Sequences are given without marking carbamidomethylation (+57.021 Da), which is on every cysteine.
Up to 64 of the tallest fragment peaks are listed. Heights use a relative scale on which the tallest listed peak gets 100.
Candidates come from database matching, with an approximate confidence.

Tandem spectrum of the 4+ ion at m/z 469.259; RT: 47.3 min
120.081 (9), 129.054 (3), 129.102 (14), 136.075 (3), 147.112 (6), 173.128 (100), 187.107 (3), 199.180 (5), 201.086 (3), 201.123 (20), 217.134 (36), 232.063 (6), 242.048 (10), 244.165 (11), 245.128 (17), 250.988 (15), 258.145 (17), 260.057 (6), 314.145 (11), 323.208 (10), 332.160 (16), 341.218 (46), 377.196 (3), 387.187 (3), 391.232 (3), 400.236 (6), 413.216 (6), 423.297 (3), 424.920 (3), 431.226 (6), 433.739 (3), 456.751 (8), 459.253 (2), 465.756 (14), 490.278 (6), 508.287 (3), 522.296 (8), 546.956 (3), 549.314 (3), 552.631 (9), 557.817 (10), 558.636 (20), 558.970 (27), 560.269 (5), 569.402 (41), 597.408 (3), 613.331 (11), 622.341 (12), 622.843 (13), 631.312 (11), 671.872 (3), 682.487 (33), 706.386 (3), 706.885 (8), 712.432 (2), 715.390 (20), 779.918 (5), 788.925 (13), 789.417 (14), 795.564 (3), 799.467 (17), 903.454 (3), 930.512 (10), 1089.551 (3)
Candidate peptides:
1. SLPFSVEALMSDKKPPK (secure, 99%)
Modified residues: none; Calculated monoisotopic mass: 1873.0019 Da; Source protein: Homeobox protein MSX-2 (MSX2, P35548); Observed mass: 1873.007 Da
Peaks accounted for:
m/z 147.11: y1
m/z 244.17: y2
m/z 341.22: y3
m/z 597.41: y5
m/z 712.43: y6
m/z 799.47: y7
m/z 400.24: y7(2+)
m/z 930.51: y8
m/z 465.76: y8(2+)
m/z 522.30: y9(2+)
m/z 557.82: y10(2+)
m/z 622.34: y11(2+)
m/z 671.87: y12(2+)
m/z 715.39: y13(2+)
m/z 788.93: y14(2+)
m/z 558.64: y15(3+)
m/z 201.12: b2
m/z 129.10: y1-18
m/z 323.21: y3-18
m/z 391.23: y7-18(2+)
m/z 456.75: y8-18(2+)
m/z 706.39: y13-18(2+)
m/z 779.92: y14-18(2+)
m/z 613.33: b6-18
m/z 173.13: a2
m/z 187.11: int SV
m/z 201.09: int EA
m/z 217.13: int PF-28
m/z 245.13: int PF
m/z 332.16: int PFS
m/z 387.19: int SVEA
m/z 431.23: int PFSV
m/z 459.25: int SDKK
m/z 560.27: int PFSVE
m/z 631.31: int PFSVEA
m/z 120.08: immonium F
m/z 558.97: y15(3+) 13C
m/z 622.84: y11(2+) 13C

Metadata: Sample origin: Homo sapiens. The experiment used HCD for fragmentation.